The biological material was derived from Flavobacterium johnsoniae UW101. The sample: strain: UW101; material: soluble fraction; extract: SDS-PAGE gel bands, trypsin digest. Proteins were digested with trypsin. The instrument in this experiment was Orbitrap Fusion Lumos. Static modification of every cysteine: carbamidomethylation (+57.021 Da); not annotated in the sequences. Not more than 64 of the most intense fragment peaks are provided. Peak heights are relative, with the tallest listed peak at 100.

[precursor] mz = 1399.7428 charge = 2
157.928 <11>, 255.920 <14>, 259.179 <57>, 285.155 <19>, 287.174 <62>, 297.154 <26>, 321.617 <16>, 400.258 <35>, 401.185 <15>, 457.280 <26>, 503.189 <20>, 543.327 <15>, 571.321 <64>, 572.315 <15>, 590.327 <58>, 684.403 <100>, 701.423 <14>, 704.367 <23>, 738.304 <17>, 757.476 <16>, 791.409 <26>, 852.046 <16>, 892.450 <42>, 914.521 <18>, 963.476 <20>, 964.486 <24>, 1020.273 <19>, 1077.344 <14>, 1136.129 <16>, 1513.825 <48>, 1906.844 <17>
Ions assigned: 590.327 y(5), 704.367 y(6) +N, 791.409 y(7) +S, 892.450 y(8) +T, 963.476 y(9) +A, 1513.825 y(14), 287.174 b(2) +(+26)-LF, 400.258 b(3) +L, 457.280 b(4) +G, 571.321 b(5) +N, 684.403 b(6) +L, 259.179 a(2), 543.327 a(5), 285.155 int LGN, 297.154 int PAQ, 503.189 int CLND
Assignment: (+26)-LFLGNLCLNDVPVQLLATSNPAQFK (prob. 0.40)